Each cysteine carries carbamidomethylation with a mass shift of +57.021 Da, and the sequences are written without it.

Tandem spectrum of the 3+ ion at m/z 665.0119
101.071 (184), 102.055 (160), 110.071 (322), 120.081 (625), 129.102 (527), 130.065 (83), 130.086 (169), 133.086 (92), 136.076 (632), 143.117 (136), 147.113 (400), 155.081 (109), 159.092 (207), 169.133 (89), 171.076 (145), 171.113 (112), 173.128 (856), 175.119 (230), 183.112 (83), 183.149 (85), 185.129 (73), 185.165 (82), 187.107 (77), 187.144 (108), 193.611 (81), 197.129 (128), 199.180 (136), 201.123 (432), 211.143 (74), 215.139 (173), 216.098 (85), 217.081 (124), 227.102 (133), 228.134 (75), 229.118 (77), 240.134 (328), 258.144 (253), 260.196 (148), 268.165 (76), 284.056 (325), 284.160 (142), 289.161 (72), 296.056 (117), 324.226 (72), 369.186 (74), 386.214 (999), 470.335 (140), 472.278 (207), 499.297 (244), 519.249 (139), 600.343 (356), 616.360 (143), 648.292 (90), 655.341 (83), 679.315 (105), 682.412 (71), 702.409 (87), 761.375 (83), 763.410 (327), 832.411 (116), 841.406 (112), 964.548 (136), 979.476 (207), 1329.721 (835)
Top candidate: GSLITGGLDSLSEYTLPGGR
Estimated probability: 90%
Mods: none | Chemical formula: C86H141N23O31 | Monoisotopic mass: 1992.0164 Da | Error: -1.3 ppm | Explained intensity: 34% | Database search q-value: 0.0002 | Taxon: Danio rerio | Precursor neutral mass: 1992.014 Da
Peak assignments:
* 175.12 = y1
* 289.16 = y3
* 386.21 = y4
* 193.61 = y4++
* 499.30 = y5
* 600.34 = y6
* 763.41 = y7
* 979.48 = y9
* 761.38 = y15++
* 258.14 = b3
* 472.28 = b5
* 369.19 = y4-NH3
* 240.13 = b3-H2O
* 216.10 = internal TGG
* 228.13 = internal GGL
* 268.17 = internal LPG
* 102.06 = imm. E
* 136.08 = imm. Y

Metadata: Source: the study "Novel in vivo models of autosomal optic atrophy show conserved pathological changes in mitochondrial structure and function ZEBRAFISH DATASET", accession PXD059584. Sample species: Danio rerio. The protein sample was treated with trypsin for digestion. The experiment used Q Exactive as its mass spectrometer. Where isotope peaks gave a fragment's charge, it was converted to its singly charged m/z.